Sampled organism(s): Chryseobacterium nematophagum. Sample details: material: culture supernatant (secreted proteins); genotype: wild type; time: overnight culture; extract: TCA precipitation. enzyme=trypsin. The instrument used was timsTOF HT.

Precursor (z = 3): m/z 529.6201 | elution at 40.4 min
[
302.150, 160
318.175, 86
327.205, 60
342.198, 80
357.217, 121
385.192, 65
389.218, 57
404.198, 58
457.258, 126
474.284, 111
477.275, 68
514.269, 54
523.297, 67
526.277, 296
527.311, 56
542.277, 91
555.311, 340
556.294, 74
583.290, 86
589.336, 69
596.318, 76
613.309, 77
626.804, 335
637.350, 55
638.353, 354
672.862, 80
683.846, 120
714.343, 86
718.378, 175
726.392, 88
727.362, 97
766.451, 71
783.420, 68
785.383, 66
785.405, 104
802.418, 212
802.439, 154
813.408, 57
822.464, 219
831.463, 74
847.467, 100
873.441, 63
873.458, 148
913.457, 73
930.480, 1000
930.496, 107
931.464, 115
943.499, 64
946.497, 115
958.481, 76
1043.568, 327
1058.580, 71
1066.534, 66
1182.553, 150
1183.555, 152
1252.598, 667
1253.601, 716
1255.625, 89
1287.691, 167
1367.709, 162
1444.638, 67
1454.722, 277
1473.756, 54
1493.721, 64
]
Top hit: IEGPFLGAYIHAGNK
Probability: 99%
Mods: none
Backbone bonds with an ion: 10 of 14
Taxon: Chryseobacterium nematophagum
Measured neutral mass: 1585.838 Da
Order not shown by the fragments: P4-F5, Y9-I10, G13-K15
Fragment matches: int. GPF 302.150 | y3 318.175 | y4 389.218 | y5 526.277 | y13^2 672.862 | b8 785.405 | y7 802.418 | y8 873.458 | y9-17 913.457 | y9 930.480 | y10 1043.568 | y12 1287.691 | y14 1473.756
Likely interfering peptide: MSLADDEGKYWLR, 3+, precursor 528.59. Ions: y3 474.284 | y4 637.350 | y6 822.464 | y8 1066.534 | y10 1252.598